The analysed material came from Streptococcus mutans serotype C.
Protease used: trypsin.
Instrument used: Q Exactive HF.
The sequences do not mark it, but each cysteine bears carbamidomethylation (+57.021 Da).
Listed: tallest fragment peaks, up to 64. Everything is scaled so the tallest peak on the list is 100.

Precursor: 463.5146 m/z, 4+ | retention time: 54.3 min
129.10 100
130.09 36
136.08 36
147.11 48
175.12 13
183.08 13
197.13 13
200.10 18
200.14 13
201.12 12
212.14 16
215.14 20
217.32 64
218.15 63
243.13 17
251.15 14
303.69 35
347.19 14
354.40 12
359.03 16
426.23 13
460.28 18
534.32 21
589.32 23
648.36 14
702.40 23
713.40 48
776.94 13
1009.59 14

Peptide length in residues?
It has 16 residues.

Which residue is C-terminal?
K (lysine).

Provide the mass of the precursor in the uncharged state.
That works out to 1850.029 Da: (m/z − 1.00728) × 4.

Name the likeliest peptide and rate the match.
1. AQLHTYKPPLLELEAK	99%

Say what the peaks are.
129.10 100 y1-H2O
130.09 36 y1-NH3
136.08 36 imm Y
147.11 48 y1
175.12 13 none
183.08 13 b2-NH3
197.13 13 none
200.10 18 b2
200.14 13 y2-H2O
201.12 12 y2-NH3
212.14 16 none
215.14 20 internal LE-CO
217.32 64 none
218.15 63 y2
243.13 17 internal LE
251.15 14 internal LH
303.69 35 none
347.19 14 y3
354.40 12 none
359.03 16 none
426.23 13 none
460.28 18 y4
534.32 21 none
589.32 23 y5
648.36 14 none
702.40 23 y6
713.40 48 none
776.94 13 none
1009.59 14 y9

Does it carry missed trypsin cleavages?
None.

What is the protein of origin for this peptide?
XRE family transcriptional regulator (IGS65_005960, A0AAX1K0T2), residues 240 to 255.

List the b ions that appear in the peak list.
b2.